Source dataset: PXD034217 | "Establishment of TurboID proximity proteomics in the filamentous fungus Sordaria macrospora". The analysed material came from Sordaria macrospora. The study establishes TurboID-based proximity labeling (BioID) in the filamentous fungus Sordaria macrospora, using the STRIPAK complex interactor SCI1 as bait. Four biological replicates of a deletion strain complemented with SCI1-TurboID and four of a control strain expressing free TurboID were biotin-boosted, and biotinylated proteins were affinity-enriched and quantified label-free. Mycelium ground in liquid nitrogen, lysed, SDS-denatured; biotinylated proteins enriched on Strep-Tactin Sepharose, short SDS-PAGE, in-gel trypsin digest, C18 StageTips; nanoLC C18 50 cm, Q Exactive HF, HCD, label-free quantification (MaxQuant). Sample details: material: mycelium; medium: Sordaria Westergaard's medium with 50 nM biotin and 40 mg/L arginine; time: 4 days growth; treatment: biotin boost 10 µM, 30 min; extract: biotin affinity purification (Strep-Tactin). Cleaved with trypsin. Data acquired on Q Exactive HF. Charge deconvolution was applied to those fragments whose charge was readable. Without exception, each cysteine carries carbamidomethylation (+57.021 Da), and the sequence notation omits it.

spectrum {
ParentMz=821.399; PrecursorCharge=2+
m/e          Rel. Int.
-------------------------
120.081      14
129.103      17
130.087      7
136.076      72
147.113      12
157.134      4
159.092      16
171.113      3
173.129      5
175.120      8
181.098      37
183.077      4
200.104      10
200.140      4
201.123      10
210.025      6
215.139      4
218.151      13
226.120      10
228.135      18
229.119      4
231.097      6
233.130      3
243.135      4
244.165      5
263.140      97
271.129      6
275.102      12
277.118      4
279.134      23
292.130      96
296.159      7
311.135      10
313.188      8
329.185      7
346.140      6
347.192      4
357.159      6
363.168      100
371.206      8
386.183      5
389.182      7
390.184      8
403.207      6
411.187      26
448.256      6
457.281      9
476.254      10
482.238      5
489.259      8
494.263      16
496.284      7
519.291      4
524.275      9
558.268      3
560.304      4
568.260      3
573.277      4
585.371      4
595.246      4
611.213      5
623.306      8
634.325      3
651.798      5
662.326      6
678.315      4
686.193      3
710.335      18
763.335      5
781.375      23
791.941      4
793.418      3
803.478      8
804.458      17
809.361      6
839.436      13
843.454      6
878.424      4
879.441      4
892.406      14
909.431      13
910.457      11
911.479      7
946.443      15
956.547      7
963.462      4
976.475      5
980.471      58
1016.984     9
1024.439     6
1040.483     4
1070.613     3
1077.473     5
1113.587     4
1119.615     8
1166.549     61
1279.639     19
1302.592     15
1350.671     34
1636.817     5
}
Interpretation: YQALWAQASEFEAK
Conf.: 99%
Monoisotopic mass: 1640.7835 Da
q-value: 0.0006
Protein match: Fruit body lectin homologue (tap1, Q50IV4)
Residues: 104-117
Measured neutral mass: 1640.783 Da
Order not shown by the fragments: Y1-Q2
Identified fragments:
b3 363.168
b2 292.130
imm(Y) 136.076
y10 1166.549
y9 980.471
y12 1350.671
y7 781.375
y11 1279.639
y6 710.335
y1-H2O 129.103
y4 494.263
imm(W) 159.092
y8-NH3 892.406
imm(F) 120.081
y2 218.151
y8 909.431
b2-NH3 275.102
y1 147.113
y2-NH3 201.123
b4 476.254
int QA 200.104
int QAL 313.188
y5 623.306
int ALW 371.206
y3-H2O 329.185
y1-NH3 130.087
b5 662.326
b3-NH3 346.140
a4 448.256
int WAQ 386.183
y3 347.192
int EF 277.118
y2-H2O 200.140